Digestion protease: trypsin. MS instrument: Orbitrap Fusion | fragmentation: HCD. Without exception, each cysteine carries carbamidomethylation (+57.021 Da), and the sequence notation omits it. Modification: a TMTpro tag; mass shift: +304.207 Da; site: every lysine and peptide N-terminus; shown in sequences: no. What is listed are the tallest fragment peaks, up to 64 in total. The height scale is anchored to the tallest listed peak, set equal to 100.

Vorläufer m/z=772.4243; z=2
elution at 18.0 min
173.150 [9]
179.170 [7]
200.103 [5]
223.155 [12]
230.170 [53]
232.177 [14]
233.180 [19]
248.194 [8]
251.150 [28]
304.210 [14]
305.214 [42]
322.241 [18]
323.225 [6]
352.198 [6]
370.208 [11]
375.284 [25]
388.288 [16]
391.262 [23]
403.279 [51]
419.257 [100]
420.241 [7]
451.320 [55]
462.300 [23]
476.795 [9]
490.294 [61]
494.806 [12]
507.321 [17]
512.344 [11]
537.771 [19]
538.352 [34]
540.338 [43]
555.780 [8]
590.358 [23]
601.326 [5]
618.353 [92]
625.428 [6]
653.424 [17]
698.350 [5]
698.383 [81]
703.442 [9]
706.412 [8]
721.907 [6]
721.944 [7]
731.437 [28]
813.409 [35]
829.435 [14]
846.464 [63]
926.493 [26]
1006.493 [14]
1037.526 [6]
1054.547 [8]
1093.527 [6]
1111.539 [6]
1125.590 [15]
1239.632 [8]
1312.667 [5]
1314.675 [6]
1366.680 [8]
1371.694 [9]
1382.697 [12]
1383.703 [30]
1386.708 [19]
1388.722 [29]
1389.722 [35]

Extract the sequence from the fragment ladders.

Neutral mass 1542.834 Da (precursor m/z 772.4243, 2+).

y-ion ladder, read starting at the C-terminus, from H2O plus a proton (19.018):
y1 451.320: +432.302 = K(+304.21)
y2 538.352: +87.032 = S
y3 698.383: +160.031 = C(+57.02)
y4 813.409: +115.026 = D
y5 926.493: +113.084 = L/I
y6 1054.547: +128.054 = Q
y7 1125.590: +71.043 = A
Final y -> MH+: 418.25 = N with the terminal +304.21

We read the b series from the N-terminus, starting from a proton (1.007):
b1 419.257: +418.250 = N with the terminal +304.21
b2 490.294: +71.037 = A
b3 618.353: +128.059 = Q
b4 731.437: +113.084 = L/I
b5 846.464: +115.027 = D
b6 1006.493: +160.029 = C(+57.02)
b7 1093.527: +87.034 = S
Final b -> MH+ less water: 432.30 = K(+304.21)

With a calculated mass of 1542.832 Da, NAQLDCSK is the matched peptide. The mass differences alone cannot distinguish L from I.

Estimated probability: 0.99
Matched peaks:
b1 419.26
b3 618.35
y3 698.38
b5 846.46
b2 490.29
y1 451.32
intact tag 305.21
y4 813.41
y2 538.35
b4 731.44
y5 926.49
a1 391.26
a2 462.30
a3 590.36
y7 1125.59
b5-NH3 829.44
b6 1006.49
a4 703.44
y6 1054.55
b7 1093.53
y6-NH3 1037.53
int. AQ 200.10
b3-NH3 601.33